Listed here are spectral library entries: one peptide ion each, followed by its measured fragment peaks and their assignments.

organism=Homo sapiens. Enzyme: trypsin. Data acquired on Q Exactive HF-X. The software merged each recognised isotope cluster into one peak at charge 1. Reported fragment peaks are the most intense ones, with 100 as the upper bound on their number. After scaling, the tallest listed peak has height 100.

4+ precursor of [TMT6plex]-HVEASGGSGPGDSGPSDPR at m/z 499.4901
272.173 : 100.0 "y2",
376.277 : 22.0,
110.072 : 21.8 "imm. H",
595.342 : 21.6 "b3",
175.119 : 18.6 "y1",
230.171 : 18.5 "whole tag",
367.230 : 17.0 "b1",
666.379 : 15.2 "b4",
214.653 : 13.3,
936.475 : 11.8 "b8-H2O",
270.109 : 11.0 "internal PGD",
993.497 : 10.1 "b9-H2O",
867.454 : 10.0 "b7",
792.423 : 10.0 "b6-H2O",
753.410 : 9.7 "b5",
466.298 : 8.5 "b2",
463.309 : 7.9,
550.341 : 7.7,
155.082 : 6.2 "internal GP",
571.286 : 6.1 "y5",
255.146 : 6.0 "y2-NH3",
520.264 : 5.5,
368.204 : 5.3 "b5-H2O²⁺",
1332.615 : 5.1,
102.055 : 4.8 "imm. E",
300.120 : 4.7 "internal PSD",
405.720 : 4.6 "b6²⁺",
327.131 : 4.2 "internal GPGD",
1011.505 : 3.9 "b9",
480.747 : 3.7,
284.177 : 3.7,
357.142 : 3.3 "internal PGDS",
202.083 : 3.3 "internal SGG",
112.087 : 3.2 "imm. R-NH3",
212.104 : 3.1 "internal GPG",
145.061 : 3.0 "internal SG",
686.369 : 2.8,
1431.893 : 2.8,
823.428 : 2.8,
169.098 : 2.5,
158.093 : 2.5 "y1-NH3",
184.072 : 2.3 "internal SGG-H2O",
282.110 : 2.2 "internal PSD-H2O",
310.689 : 2.2,
628.307 : 2.1 "y6",
887.385 : 2.1 "y9",
286.146 : 2.1 "y5²⁺",
715.338 : 2.0 "y7",
735.400 : 2.0 "b5-H2O",
1218.574 : 2.0,
454.262 : 1.9,
157.061 : 1.9,
141.102 : 1.9,
396.152 : 1.9,
224.104 : 1.9,
267.110 : 1.8,
658.300 : 1.8,
493.271 : 1.8,
175.071 : 1.7 "internal DS-CO",
248.181 : 1.7,
466.749 : 1.7,
115.087 : 1.6,
203.067 : 1.6 "internal DS",
926.492 : 1.6,
317.203 : 1.6,
1089.528 : 1.6,
478.248 : 1.5,
790.334 : 1.5,
101.071 : 1.5,
140.082 : 1.4,
185.056 : 1.4 "internal DS-H2O",
412.217 : 1.3,
409.705 : 1.3,
510.196 : 1.3,
414.164 : 1.3 "internal PGDSG",
173.150 : 1.3,
398.221 : 1.3,
199.108 : 1.2,
459.735 : 1.2,
157.098 : 1.2,
339.130 : 1.2,
207.124 : 1.2,
324.687 : 1.2 "b4-H2O²⁺",
533.269 : 1.1,
213.637 : 1.1,
670.909 : 1.0
Confidence: high, 99%